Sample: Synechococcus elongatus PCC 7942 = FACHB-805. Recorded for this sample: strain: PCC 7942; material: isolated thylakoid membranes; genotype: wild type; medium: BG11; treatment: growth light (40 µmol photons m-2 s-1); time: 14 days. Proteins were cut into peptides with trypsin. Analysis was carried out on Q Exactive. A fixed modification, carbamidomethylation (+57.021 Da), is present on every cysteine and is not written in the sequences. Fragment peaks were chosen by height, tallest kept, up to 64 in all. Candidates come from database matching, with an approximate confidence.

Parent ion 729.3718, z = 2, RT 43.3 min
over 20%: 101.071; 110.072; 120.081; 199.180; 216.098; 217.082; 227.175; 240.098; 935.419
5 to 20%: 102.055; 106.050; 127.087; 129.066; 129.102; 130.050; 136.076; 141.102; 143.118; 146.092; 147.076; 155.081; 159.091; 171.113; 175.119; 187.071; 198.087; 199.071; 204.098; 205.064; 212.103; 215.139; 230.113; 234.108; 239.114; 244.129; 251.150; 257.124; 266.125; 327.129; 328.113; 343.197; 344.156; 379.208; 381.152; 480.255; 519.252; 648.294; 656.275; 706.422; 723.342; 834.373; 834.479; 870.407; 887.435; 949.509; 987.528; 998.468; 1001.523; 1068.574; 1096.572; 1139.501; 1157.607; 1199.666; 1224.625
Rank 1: LITQLHQDFQQS
How sure: secure
Chemical formula: C64H100N18O21
Monoisotopic mass: 1456.7310 Da
Share of listed intensity explained: 59%
Backbone bonds with an ion: 7 of 11
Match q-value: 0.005
Protein match: DUF3102 domain-containing protein (Synpcc7942_1798, Q31M91)
Position in protein: 174-185
Protein's organism: Synechococcus elongatus
Observed mass: 1456.729 Da
Termini: one end was not made by the enzyme
Order not fixed by the main ion series: T3-H6
Matched peaks:
106.05 → y1 +S
234.11 → y2 +Q
227.18 → b2 +LI
706.42 → b6
834.48 → b7 +Q
949.51 → b8 +D
1096.57 → b9 +F
1224.63 → b10 +Q
216.10 → y2-H2O
217.08 → y2-NH3
344.16 → y3-H2O
199.18 → a2
1068.57 → a9
212.10 → int(TQ-H2O)
215.14 → int(IT)
230.11 → int(TQ)
251.15 → int(LH)
257.12 → int(QQ)
266.13 → int(HQ)
343.20 → int(ITQ)
379.21 → int(QLH)
381.15 → int(HQD)
480.26 → int(TQLH)
101.07 → Q immonium
110.07 → H immonium
120.08 → F immonium